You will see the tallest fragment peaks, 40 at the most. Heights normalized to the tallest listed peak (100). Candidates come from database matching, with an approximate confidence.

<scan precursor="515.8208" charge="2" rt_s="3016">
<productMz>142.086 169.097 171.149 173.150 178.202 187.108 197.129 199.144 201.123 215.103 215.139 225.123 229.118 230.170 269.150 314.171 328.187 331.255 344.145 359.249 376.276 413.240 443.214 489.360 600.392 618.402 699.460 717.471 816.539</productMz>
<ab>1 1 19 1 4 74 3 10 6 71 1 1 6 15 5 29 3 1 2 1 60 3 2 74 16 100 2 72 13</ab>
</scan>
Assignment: DVVVELK[TMT6plex] - secure
Elemental formula: C44[13C]4H84N9[15N]O14
Calculated monoisotopic mass: 1029.6273 Da
Matched intensity: 96%
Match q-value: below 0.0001
Protein match: U6 snRNA-associated Sm-like protein LSm2 (Lsm2, O35900)
Position in protein: 14-20
Organism: Mus musculus
Neutral mass: 1029.627 Da
Residues the ladder does not order: D1-V2
Explained peaks: internal VV-CO 171.15, a2+ 187.11, internal VV 199.14, internal VE-CO 201.12, b2+ 215.10, internal VE 229.12, intact tag 230.17, b3+ 314.17, internal VVE 328.19, y1-NH3+ 359.25, y1+ 376.28, b4+ 413.24, y2+ 489.36, y3-H2O+ 600.39, y3+ 618.40, y4-H2O+ 699.46, y4+ 717.47, y5+ 816.54

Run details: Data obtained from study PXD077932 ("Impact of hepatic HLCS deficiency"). Taxon: Mus musculus. Sample conditions: run type: fraction series; material: liver; genotype: Hlcs floxed; time: 24 h fasted; tmt mix: eGFP-injected control and iCre-injected Hlcs liver knockout; fraction: 23. Digested with trypsin. The instrument in this experiment was Orbitrap Fusion Lumos; ions were fragmented by HCD.